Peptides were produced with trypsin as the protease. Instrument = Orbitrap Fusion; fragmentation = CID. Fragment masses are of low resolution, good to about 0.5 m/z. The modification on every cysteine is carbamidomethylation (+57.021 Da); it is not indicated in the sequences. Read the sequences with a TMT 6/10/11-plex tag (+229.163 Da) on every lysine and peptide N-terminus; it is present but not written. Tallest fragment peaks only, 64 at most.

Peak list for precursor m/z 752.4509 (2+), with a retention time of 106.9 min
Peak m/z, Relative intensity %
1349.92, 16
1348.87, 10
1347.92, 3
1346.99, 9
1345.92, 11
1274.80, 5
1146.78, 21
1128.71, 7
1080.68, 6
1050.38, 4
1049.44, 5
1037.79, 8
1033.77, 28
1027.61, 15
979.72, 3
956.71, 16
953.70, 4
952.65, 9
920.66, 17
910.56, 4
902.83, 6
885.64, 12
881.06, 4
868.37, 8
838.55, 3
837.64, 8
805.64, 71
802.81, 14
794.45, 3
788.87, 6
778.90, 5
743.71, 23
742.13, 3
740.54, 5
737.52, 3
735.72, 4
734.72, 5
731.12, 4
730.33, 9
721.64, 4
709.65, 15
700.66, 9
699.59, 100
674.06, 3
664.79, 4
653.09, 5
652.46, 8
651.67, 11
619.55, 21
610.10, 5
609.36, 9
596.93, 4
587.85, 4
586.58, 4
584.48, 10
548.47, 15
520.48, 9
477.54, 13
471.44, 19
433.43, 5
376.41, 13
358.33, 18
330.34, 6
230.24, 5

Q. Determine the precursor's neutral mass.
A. 1502.887 Da = 2 × (m/z − 1.00728).

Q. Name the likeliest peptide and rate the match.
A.
#1 QILDWAATK [almost certain, 99%]

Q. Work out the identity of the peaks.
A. 699.59: b(4)+, 805.64: y(5)+, 1033.77: y(7)+, 743.71: prec-H2O++, 619.55: y(4)+, 1146.78: y(8)+, 471.44: b(2)+, 358.33: b(1)+, 920.66: y(6)+, 956.71: b(6)+, 548.47: y(3)+, 1027.61: b(7)+, 477.54: y(2)+, 376.41: y(1)+, 885.64: b(5)+, 584.48: b(3)+, 700.66: b(4)+ isotope, 1128.71: b(8)+, 330.34: a(1)+